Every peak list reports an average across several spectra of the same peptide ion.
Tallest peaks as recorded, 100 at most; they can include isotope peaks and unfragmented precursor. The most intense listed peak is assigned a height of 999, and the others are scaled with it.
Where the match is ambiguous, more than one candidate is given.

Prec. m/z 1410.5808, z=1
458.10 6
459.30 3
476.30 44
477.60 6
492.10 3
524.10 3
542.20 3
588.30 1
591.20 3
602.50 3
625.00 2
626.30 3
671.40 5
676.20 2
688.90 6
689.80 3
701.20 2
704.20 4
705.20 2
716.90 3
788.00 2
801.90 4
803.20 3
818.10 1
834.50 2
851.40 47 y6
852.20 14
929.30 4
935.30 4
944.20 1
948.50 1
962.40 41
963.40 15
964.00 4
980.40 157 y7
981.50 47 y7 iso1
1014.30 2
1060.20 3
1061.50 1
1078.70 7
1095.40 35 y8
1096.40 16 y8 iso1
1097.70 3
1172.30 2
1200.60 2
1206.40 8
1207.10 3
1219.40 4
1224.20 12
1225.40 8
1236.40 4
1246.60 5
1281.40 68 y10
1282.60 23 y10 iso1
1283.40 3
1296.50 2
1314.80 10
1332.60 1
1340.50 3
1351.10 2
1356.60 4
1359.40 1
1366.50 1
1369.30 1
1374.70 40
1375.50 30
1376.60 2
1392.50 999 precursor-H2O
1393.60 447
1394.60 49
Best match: EGEDEFLDDWR (confident, 99%)
PTMs: none
Calculated monoisotopic mass: 1409.5735 Da
Bonds covered: 4 of 10
Taxon: Escherichia coli
Residues the ladder does not order: G2-E3, F6-R11

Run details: The sample is from Escherichia coli. Peptide fragmentation: CID. The fragment scans are low resolution (about ±0.5 m/z).